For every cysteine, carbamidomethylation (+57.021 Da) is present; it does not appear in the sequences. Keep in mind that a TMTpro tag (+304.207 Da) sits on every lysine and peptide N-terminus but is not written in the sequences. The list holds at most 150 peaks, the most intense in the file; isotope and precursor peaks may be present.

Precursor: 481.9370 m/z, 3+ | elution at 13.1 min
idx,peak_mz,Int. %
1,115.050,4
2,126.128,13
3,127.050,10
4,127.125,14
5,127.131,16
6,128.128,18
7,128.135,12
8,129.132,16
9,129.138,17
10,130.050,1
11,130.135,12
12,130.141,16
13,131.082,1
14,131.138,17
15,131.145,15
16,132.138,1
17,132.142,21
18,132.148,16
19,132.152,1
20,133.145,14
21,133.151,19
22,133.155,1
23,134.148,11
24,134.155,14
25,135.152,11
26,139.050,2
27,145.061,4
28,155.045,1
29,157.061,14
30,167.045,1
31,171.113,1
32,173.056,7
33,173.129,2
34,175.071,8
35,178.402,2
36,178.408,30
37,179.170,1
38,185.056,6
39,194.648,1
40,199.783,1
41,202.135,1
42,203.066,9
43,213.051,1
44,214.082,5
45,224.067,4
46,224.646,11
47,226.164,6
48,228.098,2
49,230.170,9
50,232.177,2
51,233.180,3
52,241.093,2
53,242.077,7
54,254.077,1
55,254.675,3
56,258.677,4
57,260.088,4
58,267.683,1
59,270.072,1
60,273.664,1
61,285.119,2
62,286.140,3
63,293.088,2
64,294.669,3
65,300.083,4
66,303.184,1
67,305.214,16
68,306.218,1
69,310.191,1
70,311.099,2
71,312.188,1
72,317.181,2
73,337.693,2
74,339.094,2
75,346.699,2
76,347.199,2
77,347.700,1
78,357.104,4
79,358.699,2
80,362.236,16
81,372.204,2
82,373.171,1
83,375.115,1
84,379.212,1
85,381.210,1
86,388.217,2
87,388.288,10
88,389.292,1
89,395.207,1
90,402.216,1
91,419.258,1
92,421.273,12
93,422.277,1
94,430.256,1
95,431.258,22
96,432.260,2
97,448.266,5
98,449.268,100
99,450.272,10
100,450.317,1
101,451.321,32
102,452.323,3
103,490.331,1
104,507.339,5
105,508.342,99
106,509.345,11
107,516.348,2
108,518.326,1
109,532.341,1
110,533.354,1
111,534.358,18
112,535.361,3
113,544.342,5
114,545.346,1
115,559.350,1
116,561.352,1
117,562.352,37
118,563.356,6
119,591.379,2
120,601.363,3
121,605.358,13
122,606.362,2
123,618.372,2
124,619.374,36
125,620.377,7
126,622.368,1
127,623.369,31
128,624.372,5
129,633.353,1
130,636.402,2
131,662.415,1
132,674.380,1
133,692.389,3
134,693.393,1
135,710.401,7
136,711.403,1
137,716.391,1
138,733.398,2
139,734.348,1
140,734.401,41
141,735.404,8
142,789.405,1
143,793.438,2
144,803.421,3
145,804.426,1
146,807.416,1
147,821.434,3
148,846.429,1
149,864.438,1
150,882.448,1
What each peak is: tag reporter (126.128), tag reporter (127.125), tag reporter (127.131), tag reporter (128.128), tag reporter (128.135), tag reporter (129.132), tag reporter (129.138), tag reporter (130.135), tag reporter (130.141), tag reporter (131.138), tag reporter (131.145), tag reporter (132.138), tag reporter (132.142), tag reporter (132.148), tag reporter (132.152), tag reporter (133.145), tag reporter (133.151), tag reporter (133.155), tag reporter (134.148), tag reporter (134.155), tag reporter (135.152), GD-CO internal (145.061), LG internal (171.113), GD internal (173.056), DS-CO internal (175.071), DS-H2O internal (185.056), DS internal (203.066), y1 2+ (226.164), GDS-H2O internal (242.077), y2 2+ (254.675), GDS internal (260.088), LGD internal (286.140), y3-H2O 2+ (303.184), whole tag (305.214), whole tag M+1 (306.218), y3 2+ (312.188), y4-H2O 2+ (346.699), y4-H2O 2+ M+1 (347.199), y4-H2O 2+ M+2 (347.700), b1 (362.236), SLGD internal (373.171), GDSD internal (375.115), a2 (421.273), a2 M+1 (422.277), b2-H2O (431.258), b2-H2O M+1 (432.260), b2 (449.268), b2 M+1 (450.272), y1 (451.321), y1 M+1 (452.323), y2-H2O (490.331), y2 (508.342), y2 M+1 (509.345), a3 (534.358), a3 M+1 (535.361), b3-H2O (544.342), b3-H2O M+1 (545.346), b3 (562.352), b3 M+1 (563.356), a4 (591.379), b4-H2O (601.363), y3-H2O (605.358), y3-H2O M+1 (606.362), b4 (619.374), b4 M+1 (620.377), y3 (623.369), y3 M+1 (624.372), y4-H2O (692.389), y4-H2O M+1 (693.393), y4 (710.401), y4 M+1 (711.403), b5-H2O (716.391), b5 (734.401), b5 M+1 (735.404), a6 (793.438), b6-H2O (803.421), b6-H2O M+1 (804.426), y5-H2O (807.416), b6 (821.434), y6-H2O (864.438), y6 (882.448)
Assignment: GSLGDSDGK (0.99)
Modified residues: only the fixed ones; Formula: C48[13C]14H104N12[15N]4O22; Mass error: +2.0 ppm; Backbone bonds with an ion: 8 of 8; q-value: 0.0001; Residues the ladder does not order: none

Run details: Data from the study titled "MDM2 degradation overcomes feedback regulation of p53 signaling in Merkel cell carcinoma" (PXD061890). In terms of species, the sample is from Homo sapiens. The proteins underwent trypsin digestion. Which instrument and fragmentation? Orbitrap Fusion Lumos and HCD.